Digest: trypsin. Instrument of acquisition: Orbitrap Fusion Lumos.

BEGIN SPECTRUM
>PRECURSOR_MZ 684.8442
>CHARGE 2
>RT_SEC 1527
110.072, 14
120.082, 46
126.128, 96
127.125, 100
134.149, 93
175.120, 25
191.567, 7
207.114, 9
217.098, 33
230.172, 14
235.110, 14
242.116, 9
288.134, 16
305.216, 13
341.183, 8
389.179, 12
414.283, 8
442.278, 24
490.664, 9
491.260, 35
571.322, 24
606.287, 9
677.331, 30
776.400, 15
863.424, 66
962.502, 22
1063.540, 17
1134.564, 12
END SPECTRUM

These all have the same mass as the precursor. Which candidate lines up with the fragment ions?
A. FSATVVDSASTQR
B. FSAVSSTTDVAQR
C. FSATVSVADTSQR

Option C: FSATVSVADTSQR. For the b and y ions, the match counts are 7 for A, 4 for B and 10 for C.

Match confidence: 0.99
Matched peaks:
863.424: y8
120.082: Imm-F
491.260: y4
217.098: b2-18
677.331: y6
175.120: y1
962.502: y9
1063.540: y10
288.134: b3-18
776.400: y7
235.110: b2
1134.564: y11
389.179: b4-18
207.114: a2
606.287: y5